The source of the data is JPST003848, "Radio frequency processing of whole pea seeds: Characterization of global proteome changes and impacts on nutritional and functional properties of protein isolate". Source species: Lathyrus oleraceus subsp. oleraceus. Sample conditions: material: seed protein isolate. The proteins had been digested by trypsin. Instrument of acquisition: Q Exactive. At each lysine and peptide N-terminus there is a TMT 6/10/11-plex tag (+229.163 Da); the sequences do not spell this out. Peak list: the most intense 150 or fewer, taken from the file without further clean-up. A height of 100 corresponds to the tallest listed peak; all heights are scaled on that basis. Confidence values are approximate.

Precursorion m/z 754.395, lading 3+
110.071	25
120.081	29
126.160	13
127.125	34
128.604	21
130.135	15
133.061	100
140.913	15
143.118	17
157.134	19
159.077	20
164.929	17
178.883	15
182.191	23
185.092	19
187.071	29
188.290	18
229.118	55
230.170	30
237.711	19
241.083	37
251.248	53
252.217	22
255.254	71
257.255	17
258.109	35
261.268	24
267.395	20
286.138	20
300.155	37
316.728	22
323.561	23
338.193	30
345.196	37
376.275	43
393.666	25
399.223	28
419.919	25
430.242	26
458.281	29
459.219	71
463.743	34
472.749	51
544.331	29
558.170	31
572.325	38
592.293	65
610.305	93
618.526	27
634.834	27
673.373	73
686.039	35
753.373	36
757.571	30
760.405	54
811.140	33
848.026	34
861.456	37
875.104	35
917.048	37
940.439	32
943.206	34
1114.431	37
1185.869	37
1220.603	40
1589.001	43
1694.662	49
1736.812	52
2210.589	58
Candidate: DLGGTSTTQEIVDAVIDALN [0.90]
Chemical formula: C93[13C]4H162N23[15N]O37
Calculated mass: 2260.1637 Da
Share of listed intensity explained: 26%
Bond coverage: 7 of 19
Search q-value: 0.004
Protein's organism: Pisum sativum
Observed mass: 2260.163 Da
Order taken from the database: T8-L19
Peak assignments:
- y1, 133.061
- b1, 345.196
- b2, 458.281
- b4, 572.325
- b5, 673.373
- b6, 760.405
- b7, 861.456
- y2-17, 229.118
- y3-17, 300.155
- a4, 544.331
- internal-VDA, 286.138
- internal-IVDA, 399.223
- cleaved tag, 230.170
- tag reporter, 127.125
- tag reporter, 130.135